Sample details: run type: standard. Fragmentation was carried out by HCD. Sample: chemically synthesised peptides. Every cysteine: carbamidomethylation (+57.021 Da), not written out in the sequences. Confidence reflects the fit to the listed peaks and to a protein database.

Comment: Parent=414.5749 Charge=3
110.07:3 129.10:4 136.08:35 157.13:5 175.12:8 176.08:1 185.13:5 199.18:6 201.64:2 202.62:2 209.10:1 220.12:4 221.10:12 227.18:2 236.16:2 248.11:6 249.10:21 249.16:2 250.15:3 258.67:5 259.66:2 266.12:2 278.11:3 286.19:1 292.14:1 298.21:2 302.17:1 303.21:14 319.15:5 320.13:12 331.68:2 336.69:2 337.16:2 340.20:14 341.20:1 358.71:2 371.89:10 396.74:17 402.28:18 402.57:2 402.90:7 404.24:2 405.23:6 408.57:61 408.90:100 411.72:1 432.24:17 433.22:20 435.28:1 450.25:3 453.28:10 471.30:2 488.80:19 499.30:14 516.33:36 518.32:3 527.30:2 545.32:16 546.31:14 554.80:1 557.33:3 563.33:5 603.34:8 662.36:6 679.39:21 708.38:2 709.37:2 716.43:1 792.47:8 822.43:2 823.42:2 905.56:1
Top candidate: QHALLYNVKR
Posterior probability: 0.99
Modified residues: none
Formula: C56H92N18O14
Observed mass: 1240.703 Da
Peak identities: 110.07: imm H, 136.08: imm Y, 157.13: internal AL-CO, 175.12: y1, 185.13: internal AL, 199.18: internal LL-CO, 201.64: y3(2+), 209.10: internal HA, 227.18: internal LL, 248.11: b2-H2O, 249.10: b2-NH3, 250.15: y4-NH3(2+), 258.67: y4(2+), 266.12: b2, 278.11: internal YN, 286.19: y2-NH3, 298.21: internal ALL, 303.21: y2, 319.15: b3-H2O, 320.13: b3-NH3, 331.68: y5-NH3(2+), 337.16: b3, 340.20: y5(2+), 371.89: y9(3+), 396.74: y6(2+), 402.28: y3, 408.57: precursor-H2O(3+), 408.90: precursor-NH3(3+), 411.72: b7-H2O(2+), 432.24: b4-H2O, 433.22: b4-NH3, 450.25: b4, 453.28: y7(2+), 488.80: y8(2+), 499.30: y4-NH3, 516.33: y4, 545.32: b5-H2O, 546.31: b5-NH3, 557.33: y9(2+), 563.33: b5, 662.36: y5-NH3, 679.39: y5, 708.38: b6-H2O, 709.37: b6-NH3, 792.47: y6, 822.43: b7-H2O, 823.42: b7-NH3, 905.56: y7